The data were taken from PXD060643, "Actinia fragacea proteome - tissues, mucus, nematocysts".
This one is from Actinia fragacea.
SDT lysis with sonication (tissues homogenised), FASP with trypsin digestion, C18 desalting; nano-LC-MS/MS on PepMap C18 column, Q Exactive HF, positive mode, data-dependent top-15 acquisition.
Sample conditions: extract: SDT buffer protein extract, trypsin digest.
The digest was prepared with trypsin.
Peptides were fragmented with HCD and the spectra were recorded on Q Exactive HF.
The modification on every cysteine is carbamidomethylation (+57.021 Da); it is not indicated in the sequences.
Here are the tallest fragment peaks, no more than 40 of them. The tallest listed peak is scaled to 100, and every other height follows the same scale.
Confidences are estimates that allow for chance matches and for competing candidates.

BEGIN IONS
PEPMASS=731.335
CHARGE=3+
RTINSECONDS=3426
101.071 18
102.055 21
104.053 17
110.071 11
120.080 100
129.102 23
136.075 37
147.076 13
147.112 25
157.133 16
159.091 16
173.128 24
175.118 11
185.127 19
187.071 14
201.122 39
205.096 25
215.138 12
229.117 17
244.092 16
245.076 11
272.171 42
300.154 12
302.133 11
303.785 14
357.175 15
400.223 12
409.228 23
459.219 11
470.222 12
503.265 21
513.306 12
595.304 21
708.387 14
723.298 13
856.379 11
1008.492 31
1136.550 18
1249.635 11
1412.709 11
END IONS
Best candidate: FGEGEEMYLQGNEIWHPR, probability 99%
Modified residues: none; Formula: C98H138N26O30S; Theoretical neutral mass: 2190.9793 Da; Explained intensity: 59%; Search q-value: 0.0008; Protein: Actin-binding LIM protein 3-like (LOC116301977, A0A6P8IJP9); Measured neutral mass: 2190.983 Da
What each peak is: 175.118 y1 | 272.171 y2 | 409.228 y3 | 595.304 y4 | 708.387 y5 | 1008.492 y8 | 1136.550 y9 | 1249.635 y10 | 1412.709 y11 | 205.096 b2 | 187.071 int GE | 244.092 int NE | 357.175 int NEI | 101.071 Imm-Q | 102.055 Imm-E | 104.053 Imm-M | 110.071 Imm-H | 120.080 Imm-F | 136.075 Imm-Y | 159.091 Imm-W